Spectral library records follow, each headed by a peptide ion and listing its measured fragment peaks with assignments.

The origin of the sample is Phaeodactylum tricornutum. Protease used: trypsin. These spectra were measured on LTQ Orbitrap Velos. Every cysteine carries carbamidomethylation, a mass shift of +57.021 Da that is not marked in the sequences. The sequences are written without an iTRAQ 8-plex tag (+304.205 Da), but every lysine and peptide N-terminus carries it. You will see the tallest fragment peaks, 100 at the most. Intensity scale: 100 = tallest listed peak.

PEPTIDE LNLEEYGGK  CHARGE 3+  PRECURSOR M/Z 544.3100
- 102.055(26) immonium E
- 136.076(85) immonium Y
- 145.106(5)
- 153.106(6)
- 157.096(6)
- 158.081(6)
- 161.948(4)
- 162.095(11)
- 162.114(5)
- 175.119(7)
- 201.183(5)
- 219.194(16)
- 221.092(5) int YG
- 221.195(7)
- 223.200(6)
- 243.137(6)
- 259.092(8) int EE
- 266.672(6)
- 283.185(5) y3²⁺
- 284.125(7)
- 305.207(16)
- 308.681(11)
- 323.215(14)
- 324.676(7)
- 362.227(4)
- 364.714(21) y4²⁺
- 373.737(7)
- 375.236(6)
- 387.236(4)
- 387.734(17)
- 393.698(9)
- 401.708(4)
- 402.706(8)
- 404.277(10)
- 404.708(4)
- 414.558(5)
- 417.286(4)
- 418.292(15) b1
- 420.235(6) y5-H2O²⁺
- 433.608(12)
- 438.219(11)
- 438.728(6)
- 447.236(6)
- 451.314(49) y1
- 451.757(4)
- 452.260(11)
- 452.305(6)
- 475.301(4)
- 494.335(6)
- 502.293(5)
- 506.274(6)
- 507.330(9)
- 508.338(49) y2
- 519.305(49)
- 526.258(4)
- 530.900(4)
- 531.341(5)
- 532.336(30) b2
- 537.977(6)
- 538.298(33)
- 539.309(8)
- 548.367(6)
- 551.996(7)
- 555.356(8)
- 559.307(5)
- 564.352(20)
- 565.358(100) y3
- 601.884(7)
- 621.335(8)
- 637.367(36)
- 645.421(34) b3
- 648.344(13)
- 649.907(51)
- 685.434(6)
- 685.928(9)
- 699.370(5)
- 727.429(11)
- 728.423(35) y4
- 735.393(5)
- 736.437(18)
- 742.937(20)
- 757.444(5) b4-NH3
- 773.458(7)
- 774.463(35) b4
- 802.418(13)
- 804.406(5)
- 804.969(5)
- 807.471(6)
- 822.422(4)
- 839.452(5) y5-H2O
- 856.474(5)
- 857.462(20) y5
- 873.458(6)
- 893.443(16)
- 894.461(4)
- 902.504(20)
- 903.506(96) b5
- 981.532(6)
- 992.509(13)
- 1066.575(4) b6
Assignment confidence: confident

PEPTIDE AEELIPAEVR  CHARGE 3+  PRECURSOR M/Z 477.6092
- 102.055(7) immonium E
- 139.087(1)
- 141.102(3) int PA-CO
- 145.108(1)
- 147.108(1)
- 149.116(2)
- 153.107(2)
- 157.133(1)
- 158.082(4)
- 161.111(2)
- 162.094(1)
- 169.098(2) int PA
- 175.119(8) y1
- 201.184(2)
- 203.182(2)
- 219.194(4)
- 220.097(4)
- 221.195(2)
- 223.200(2)
- 248.092(10)
- 257.156(1) y2-NH3
- 274.188(9) y2
- 286.163(13) y5²⁺
- 298.139(3) int PAE
- 305.209(6)
- 317.671(1)
- 319.128(7)
- 320.198(2)
- 376.246(6) b1
- 388.284(1)
- 403.227(2) y3
- 418.293(7)
- 451.316(7)
- 452.310(2)
- 461.294(2)
- 474.268(7) y4
- 505.288(8) b2
- 517.363(1)
- 521.347(1)
- 522.351(25)
- 531.374(1)
- 550.378(2)
- 554.292(3) y5-NH3
- 571.320(100) y5
- 606.339(4) a3
- 612.876(1)
- 632.390(5)
- 634.331(43) b3
- 635.429(3)
- 647.411(1)
- 649.409(3)
- 669.416(2)
- 684.406(4) y6
- 706.476(3)
- 719.414(5)
- 733.442(2)
- 747.416(26) b4
- 761.432(6)
- 797.490(1) y7
- 809.505(2)
- 811.510(1)
- 860.501(12) b5
- 908.503(2) y8-H2O
Assignment confidence: confident

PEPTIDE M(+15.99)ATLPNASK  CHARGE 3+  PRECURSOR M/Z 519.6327
- 110.071(54)
- 136.076(24)
- 139.087(14)
- 141.094(23)
- 143.101(24)
- 145.109(28)
- 147.109(22)
- 149.116(18)
- 153.109(14)
- 155.081(19)
- 157.097(62)
- 158.081(67)
- 159.104(38)
- 160.088(50)
- 161.110(76)
- 162.094(52)
- 162.114(78)
- 163.109(18)
- 167.081(11)
- 174.131(9)
- 175.119(40)
- 184.108(19)
- 190.118(16)
- 201.183(39)
- 203.183(21)
- 205.190(14)
- 207.128(11)
- 212.103(70)
- 219.194(57)
- 221.194(39)
- 223.201(19)
- 226.626(23)
- 232.140(20)
- 269.124(8)
- 271.664(11)
- 283.140(26) int PNA
- 289.666(29)
- 303.169(12)
- 303.663(57)
- 305.210(56) intact tag
- 309.175(26)
- 312.669(23)
- 313.202(17)
- 323.219(10)
- 325.151(11)
- 326.201(49)
- 346.207(8)
- 352.247(9)
- 360.208(11)
- 363.196(8)
- 388.256(12)
- 401.734(8) y5-H2O²⁺
- 402.230(22) y5-NH3²⁺
- 404.277(51)
- 405.195(10)
- 410.743(80) y5²⁺
- 420.237(9)
- 433.265(9)
- 451.315(95) y1
- 452.245(31) b1
- 468.272(28)
- 475.303(32)
- 490.328(13)
- 491.331(19)
- 508.336(9)
- 510.281(9)
- 523.281(26) b2
- 538.347(81) y2
- 542.323(12)
- 548.368(14)
- 552.360(15)
- 560.332(18) b3-CH4SO
- 580.300(10)
- 589.357(26)
- 590.352(10)
- 605.322(9)
- 606.319(61) b3-H2O
- 609.384(65) y3
- 624.330(85) b3
- 624.873(8)
- 625.325(14)
- 626.420(10)
- 647.295(16)
- 647.787(8)
- 673.417(17) b4-CH4SO
- 679.286(9)
- 693.385(9)
- 703.836(14)
- 706.392(8)
- 709.418(22) a4
- 715.425(12)
- 719.406(20) b4-H2O
- 723.426(51) y4
- 724.439(8)
- 734.397(10)
- 735.378(23)
- 737.414(100) b4
- 803.454(20) y5-NH3
- 820.480(63) y5
- 891.460(8)
Assignment confidence: confident

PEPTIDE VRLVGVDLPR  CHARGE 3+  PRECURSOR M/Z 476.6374
- 110.071(2)
- 112.087(5) immonium R-NH3
- 129.102(2) int VG-CO
- 136.075(1)
- 140.082(3)
- 141.093(1)
- 145.109(2)
- 147.110(2)
- 153.109(5)
- 157.097(3) int VG
- 158.092(3) y1-NH3
- 159.103(3)
- 160.088(1)
- 161.111(2)
- 162.114(2)
- 163.098(1)
- 163.110(1)
- 165.117(1)
- 175.119(21) y1
- 183.056(1)
- 185.164(1)
- 201.183(3)
- 203.183(2)
- 205.189(1)
- 212.140(1)
- 219.194(2)
- 221.194(1)
- 239.151(2)
- 255.145(18) y2-NH3
- 266.697(2)
- 272.127(1)
- 272.172(8) y2
- 280.693(14) b2²⁺
- 305.208(5)
- 322.237(2)
- 328.722(2) b3-NH3²⁺
- 337.232(3) b3²⁺
- 368.225(1) y3-NH3
- 372.773(3)
- 378.254(1) b4-NH3²⁺
- 385.256(50) y3
- 386.767(3) b4²⁺
- 392.288(1)
- 404.277(6) b1
- 415.280(5) b5²⁺
- 418.287(1)
- 422.261(1)
- 426.739(1)
- 450.816(5)
- 451.318(5)
- 461.973(2)
- 462.628(1)
- 464.315(1)
- 464.814(7) b6²⁺
- 470.637(4) prec-H2O³⁺
- 473.329(3)
- 478.331(2)
- 486.336(6)
- 500.283(8) y4
- 504.301(1) y9-NH3²⁺
- 513.320(2) b7-H2O²⁺
- 517.820(1)
- 518.364(1)
- 521.830(7)
- 522.327(100) b7²⁺
- 543.351(15) b2-NH3
- 562.350(9)
- 564.872(2)
- 565.364(1)
- 571.353(1)
- 578.870(12) b8²⁺
- 587.876(1)
- 599.346(3) y5
- 628.447(2)
- 632.395(5)
- 632.892(6)
- 633.903(3)
- 636.405(2)
- 640.393(3)
- 641.400(18)
- 656.370(23) y6
- 739.446(3)
- 755.434(8) y7
- 812.523(2) b5-NH3
- 829.557(1) b5
- 868.527(7) y8
- 897.542(5)
- 899.551(3)
- 901.534(1)
- 903.548(2)
- 928.609(1) b6
- 1007.595(2) y9-NH3
- 1043.649(9) b7
- 1107.663(1)
Assignment confidence: confident